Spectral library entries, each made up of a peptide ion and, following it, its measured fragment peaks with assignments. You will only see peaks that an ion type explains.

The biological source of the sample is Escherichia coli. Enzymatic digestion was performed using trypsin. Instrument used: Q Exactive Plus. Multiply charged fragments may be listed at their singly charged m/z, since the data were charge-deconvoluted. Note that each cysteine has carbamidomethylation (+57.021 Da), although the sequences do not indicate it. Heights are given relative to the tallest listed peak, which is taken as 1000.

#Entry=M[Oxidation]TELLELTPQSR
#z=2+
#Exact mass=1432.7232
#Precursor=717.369
	[249.090, 432] = b2
	[378.133, 419] = b3
	[487.263, 450] = y4
	[588.314, 381] = y5
	[830.436, 1000] = y7
	[943.512, 598] = y8
Conf.: almost certain, 99%

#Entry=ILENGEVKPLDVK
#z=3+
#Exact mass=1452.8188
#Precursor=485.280
	[102.055, 22] = Imm-E
	[129.102, 358] = y1-H2O
	[130.086, 74] = y1-NH3
	[147.113, 288] = y1
	[199.181, 670] = a2
	[227.175, 152] = b2
	[228.170, 27] = y2-H2O
	[246.181, 711] = y2
	[326.171, 37] = PLD internal
	[430.157, 25] = ENGE internal
	[454.262, 38] = EVKP internal
	[553.330, 28] = y5-H2O
	[571.344, 305] = y5
	[699.439, 98] = y6
	[798.508, 96] = y7
	[1098.606, 211] = y10
	[1209.640, 369] = y11-H2O
	[1227.656, 915] = y11
	[1340.744, 1000] = y12
Conf.: almost certain, 99%

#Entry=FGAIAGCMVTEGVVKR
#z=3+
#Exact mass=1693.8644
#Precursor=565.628
	[102.055, 13] = Imm-E
	[104.053, 37] = Imm-M
	[120.081, 652] = Imm-F
	[133.043, 38] = Imm-C(cam)
	[157.133, 126] = AI-CO internal
	[175.119, 80] = y1
	[177.102, 87] = a2
	[185.128, 48] = AI internal
	[205.097, 461] = b2
	[218.059, 73] = GC internal
	[242.149, 58] = GAI internal
	[276.134, 492] = b3
	[289.096, 100] = AGC internal
	[303.214, 26] = y2
	[313.187, 24] = GAIA internal
	[349.099, 48] = GCM internal
	[361.223, 86] = a4
	[389.217, 29] = b4
	[394.734, 58] = y7++
	[402.281, 51] = y3
	[420.135, 49] = AGCM internal
	[501.351, 18] = y4
	[558.372, 179] = y5
	[677.305, 21] = b7
	[687.414, 137] = y6
	[770.444, 14] = y7-H2O
	[788.461, 558] = y7
	[887.531, 255] = y8
	[1018.571, 186] = y9
	[1178.599, 129] = y10
	[1235.622, 465] = y11
	[1288.649, 41] = y12-H2O
	[1306.658, 1000] = y12
	[1419.742, 338] = y13
	[1490.774, 173] = y14
	[1547.798, 306] = y15
Conf.: almost certain, 99%

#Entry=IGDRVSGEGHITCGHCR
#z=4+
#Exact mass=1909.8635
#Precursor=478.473
	[110.071, 60] = Imm-H
	[175.118, 11] = y1
	[335.147, 13] = y2
	[347.491, 14] = y8+++
	[366.494, 11] = y9+++
	[395.656, 16] = y6++
	[529.232, 17] = y4
	[689.259, 42] = y5
	[790.306, 134] = y6
	[871.427, 26] = b9
	[903.388, 44] = y7
	[980.488, 38] = a10
	[1008.488, 17] = b10
	[1040.444, 23] = y8
	[1097.470, 33] = y9
	[1740.764, 35] = y15
	[1779.772, 59] = y16-H2O
	[1797.786, 1000] = y16
Conf.: almost certain, 99%